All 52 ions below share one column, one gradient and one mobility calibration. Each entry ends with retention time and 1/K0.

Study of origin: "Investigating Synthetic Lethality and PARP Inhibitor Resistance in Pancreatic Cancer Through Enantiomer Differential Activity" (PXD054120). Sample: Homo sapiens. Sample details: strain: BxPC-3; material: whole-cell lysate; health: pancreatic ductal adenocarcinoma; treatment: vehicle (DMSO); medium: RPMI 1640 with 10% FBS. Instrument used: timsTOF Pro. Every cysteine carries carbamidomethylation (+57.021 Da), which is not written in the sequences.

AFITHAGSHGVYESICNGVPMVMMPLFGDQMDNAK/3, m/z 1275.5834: 49.1 min, 1/K0 1.117
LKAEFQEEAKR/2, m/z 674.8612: 13.8 min, 1/K0 0.924
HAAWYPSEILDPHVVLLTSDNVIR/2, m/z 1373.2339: 48.7 min, 1/K0 1.358
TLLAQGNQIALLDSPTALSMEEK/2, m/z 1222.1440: 47.0 min, 1/K0 1.306
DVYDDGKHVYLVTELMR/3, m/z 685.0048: 39.4 min, 1/K0 0.896
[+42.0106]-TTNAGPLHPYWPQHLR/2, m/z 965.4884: 34.0 min, 1/K0 1.116
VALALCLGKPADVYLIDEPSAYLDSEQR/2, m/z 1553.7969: 49.5 min, 1/K0 1.401
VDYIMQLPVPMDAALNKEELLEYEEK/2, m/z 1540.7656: 51.0 min, 1/K0 1.394
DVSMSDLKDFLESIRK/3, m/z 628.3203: 47.1 min, 1/K0 0.854
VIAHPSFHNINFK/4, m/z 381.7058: 24.9 min, 1/K0 0.740
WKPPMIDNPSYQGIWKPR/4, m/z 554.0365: 36.2 min, 1/K0 0.821
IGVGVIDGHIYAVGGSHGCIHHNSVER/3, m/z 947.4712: 25.7 min, 1/K0 1.055
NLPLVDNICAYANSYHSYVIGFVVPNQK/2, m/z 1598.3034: 55.2 min, 1/K0 1.374
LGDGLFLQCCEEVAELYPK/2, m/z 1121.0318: 48.2 min, 1/K0 1.223
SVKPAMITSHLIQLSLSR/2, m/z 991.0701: 38.1 min, 1/K0 1.242
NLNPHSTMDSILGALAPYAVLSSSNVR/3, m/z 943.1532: 55.0 min, 1/K0 0.977
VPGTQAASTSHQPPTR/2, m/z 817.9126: 13.2 min, 1/K0 1.051
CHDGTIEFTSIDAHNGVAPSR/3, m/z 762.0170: 26.5 min, 1/K0 0.961
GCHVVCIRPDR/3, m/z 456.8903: 13.9 min, 1/K0 0.769
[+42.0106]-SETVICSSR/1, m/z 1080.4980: 23.7 min, 1/K0 1.401
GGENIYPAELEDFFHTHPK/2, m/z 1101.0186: 41.1 min, 1/K0 1.193
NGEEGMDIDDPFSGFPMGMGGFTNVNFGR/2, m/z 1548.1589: 58.0 min, 1/K0 1.361
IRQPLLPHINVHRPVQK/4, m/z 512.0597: 22.0 min, 1/K0 0.813
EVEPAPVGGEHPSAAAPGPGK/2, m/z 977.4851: 19.4 min, 1/K0 1.095
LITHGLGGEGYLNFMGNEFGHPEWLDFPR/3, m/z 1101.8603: 51.6 min, 1/K0 1.055
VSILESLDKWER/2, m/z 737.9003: 40.8 min, 1/K0 1.018
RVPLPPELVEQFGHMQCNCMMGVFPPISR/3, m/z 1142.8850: 50.9 min, 1/K0 1.065
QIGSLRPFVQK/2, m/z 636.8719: 25.2 min, 1/K0 0.915
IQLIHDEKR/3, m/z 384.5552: 13.9 min, 1/K0 0.699
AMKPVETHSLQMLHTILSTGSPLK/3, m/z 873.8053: 39.7 min, 1/K0 1.002
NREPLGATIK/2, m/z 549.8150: 15.6 min, 1/K0 0.847
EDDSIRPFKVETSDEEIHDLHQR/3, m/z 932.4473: 26.3 min, 1/K0 0.993
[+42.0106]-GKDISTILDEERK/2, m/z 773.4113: 31.4 min, 1/K0 1.031
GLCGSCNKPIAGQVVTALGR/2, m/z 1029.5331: 30.8 min, 1/K0 1.196
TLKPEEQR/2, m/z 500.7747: 10.6 min, 1/K0 0.824
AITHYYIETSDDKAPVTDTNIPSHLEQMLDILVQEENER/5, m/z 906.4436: 53.3 min, 1/K0 1.082
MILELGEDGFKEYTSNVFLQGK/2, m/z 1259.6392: 48.5 min, 1/K0 1.390
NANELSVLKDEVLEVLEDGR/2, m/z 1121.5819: 57.0 min, 1/K0 1.217
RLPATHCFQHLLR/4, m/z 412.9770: 22.0 min, 1/K0 0.733
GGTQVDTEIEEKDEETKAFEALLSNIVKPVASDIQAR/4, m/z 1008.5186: 54.3 min, 1/K0 1.102
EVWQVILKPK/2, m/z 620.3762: 33.4 min, 1/K0 0.931
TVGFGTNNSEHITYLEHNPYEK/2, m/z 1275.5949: 29.3 min, 1/K0 1.245
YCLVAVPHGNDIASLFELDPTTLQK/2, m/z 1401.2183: 52.2 min, 1/K0 1.345
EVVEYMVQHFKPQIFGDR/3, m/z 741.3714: 42.7 min, 1/K0 0.918
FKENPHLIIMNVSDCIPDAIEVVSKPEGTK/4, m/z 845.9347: 43.7 min, 1/K0 0.998
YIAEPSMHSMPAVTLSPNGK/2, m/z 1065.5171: 33.6 min, 1/K0 1.185
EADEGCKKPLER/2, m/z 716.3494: 8.9 min, 1/K0 0.949
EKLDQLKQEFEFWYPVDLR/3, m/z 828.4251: 48.8 min, 1/K0 0.937
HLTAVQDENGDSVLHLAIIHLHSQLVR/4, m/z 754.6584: 39.4 min, 1/K0 0.994
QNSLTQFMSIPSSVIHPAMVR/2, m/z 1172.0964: 47.8 min, 1/K0 1.261
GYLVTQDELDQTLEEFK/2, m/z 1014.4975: 49.3 min, 1/K0 1.164
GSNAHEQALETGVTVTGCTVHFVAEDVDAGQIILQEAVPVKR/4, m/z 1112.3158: 52.1 min, 1/K0 1.247